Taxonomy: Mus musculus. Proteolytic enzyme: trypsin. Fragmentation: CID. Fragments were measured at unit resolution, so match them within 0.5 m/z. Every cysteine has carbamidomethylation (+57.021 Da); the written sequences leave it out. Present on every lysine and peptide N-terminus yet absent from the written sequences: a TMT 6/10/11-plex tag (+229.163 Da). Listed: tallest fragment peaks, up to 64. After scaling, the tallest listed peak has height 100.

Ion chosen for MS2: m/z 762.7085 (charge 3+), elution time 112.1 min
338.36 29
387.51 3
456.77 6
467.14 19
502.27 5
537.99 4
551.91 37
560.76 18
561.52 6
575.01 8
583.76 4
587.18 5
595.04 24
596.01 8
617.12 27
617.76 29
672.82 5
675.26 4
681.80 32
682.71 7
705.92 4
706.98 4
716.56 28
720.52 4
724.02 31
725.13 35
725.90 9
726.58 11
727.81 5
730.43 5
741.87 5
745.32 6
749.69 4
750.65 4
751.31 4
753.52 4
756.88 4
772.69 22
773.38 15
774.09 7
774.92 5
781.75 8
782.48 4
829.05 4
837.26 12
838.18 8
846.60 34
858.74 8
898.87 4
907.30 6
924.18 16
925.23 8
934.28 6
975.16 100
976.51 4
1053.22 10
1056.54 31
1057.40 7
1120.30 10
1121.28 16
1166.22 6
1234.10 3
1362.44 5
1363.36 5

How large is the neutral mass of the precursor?
It is 2285.104 Da, since (m/z − 1.00728) × 3 gives that value.

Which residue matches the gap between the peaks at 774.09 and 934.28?
The gap is 160.19, which matches cysteine (C) with carbamidomethylation, residue mass 160.03.

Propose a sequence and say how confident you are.
TSEQVCSVLESLEQEYR
Match confidence: confident, 99%

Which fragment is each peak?
467.14 y_3, 595.04 y_4, 724.02 y_5, 837.26 y_6, 924.18 y_7, 1053.22 y_8, 1166.22 y_9, 583.76 y_9^2, 675.26 b_4, 774.09 b_5, 934.28 b_6, 1120.30 b_8, 560.76 b_8^2, 617.76 b_9^2, 1362.44 b_10, 681.80 b_10^2, 725.13 b_11^2, 781.75 b_12^2, 846.60 b_13^2, 975.16 b_15^2, 1056.54 b_16^2, 907.30 y_7-NH3, 551.91 b_8-H2O^2, 772.69 b_12-H2O^2, 716.56 b_11-H2O^2 or b_11-NH3^2, 596.01 y_4 M+1, 774.92 b_5 M+1, 838.18 y_6 M+1, 925.23 y_7 M+1, 1363.36 b_10 M+1